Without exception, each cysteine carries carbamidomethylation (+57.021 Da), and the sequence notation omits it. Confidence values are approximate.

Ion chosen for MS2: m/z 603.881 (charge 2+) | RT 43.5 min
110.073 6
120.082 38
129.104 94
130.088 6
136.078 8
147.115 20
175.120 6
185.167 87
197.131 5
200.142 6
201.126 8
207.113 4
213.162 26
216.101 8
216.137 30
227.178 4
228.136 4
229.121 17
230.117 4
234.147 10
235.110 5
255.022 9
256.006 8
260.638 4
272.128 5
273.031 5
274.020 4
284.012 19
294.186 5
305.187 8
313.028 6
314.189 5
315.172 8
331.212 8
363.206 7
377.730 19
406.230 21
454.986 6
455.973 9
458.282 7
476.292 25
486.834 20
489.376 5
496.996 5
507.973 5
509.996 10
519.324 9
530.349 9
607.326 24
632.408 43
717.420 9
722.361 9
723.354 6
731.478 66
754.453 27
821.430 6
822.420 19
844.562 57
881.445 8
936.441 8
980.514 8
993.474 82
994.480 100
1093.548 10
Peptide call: FSKLVLLTASK [very high, 99%]
Modified residues: none
Organism: Homo sapiens
Peak labels:
120.082,F immonium
129.104,y1-H2O+
130.088,y1-NH3+
147.115,y1+
207.113,a2+
216.137,y2-H2O+
234.147,y2+
235.110,b2+
305.187,y3+
363.206,b3+
406.230,y4+
458.282,b4-H2O+
476.292,b4+
486.834,y9++
519.324,y5+
530.349,y10++
632.408,y6+
731.478,y7+
844.562,y8+

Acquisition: The sample under study is from Homo sapiens. Proteins were digested with trypsin. Peptides were fragmented with HCD.